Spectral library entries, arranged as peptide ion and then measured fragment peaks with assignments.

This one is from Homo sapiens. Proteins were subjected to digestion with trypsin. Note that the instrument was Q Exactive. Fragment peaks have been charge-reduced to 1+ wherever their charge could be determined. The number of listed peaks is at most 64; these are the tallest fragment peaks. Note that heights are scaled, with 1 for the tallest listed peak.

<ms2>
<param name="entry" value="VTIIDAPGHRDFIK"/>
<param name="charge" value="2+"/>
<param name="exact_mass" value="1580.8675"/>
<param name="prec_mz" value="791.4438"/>
<mz_values>1581.876 1563.866 1482.811 1435.769 1407.777 1381.759 1322.690 1268.677 1155.595 1155.585 1040.565 969.529 678.397 613.354 542.317 407.265 342.202 314.207 296.196</mz_values>
<intensity_values>1.00 0.06 0.05 0.03 0.01 0.07 0.04 0.04 0.02 0.03 0.06 0.07 0.01 0.01 0.04 0.01 0.01 0.01 0.04</intensity_values>
<label>"precursor" "" "y13" "b13" "a13" "y12" "b12" "y11" "y10" "" "y9" "y8" "y5" "b6" "b5" "y3" "IID internal" "b3" "b3-18"</label>
</ms2>
Reliability: high, 99%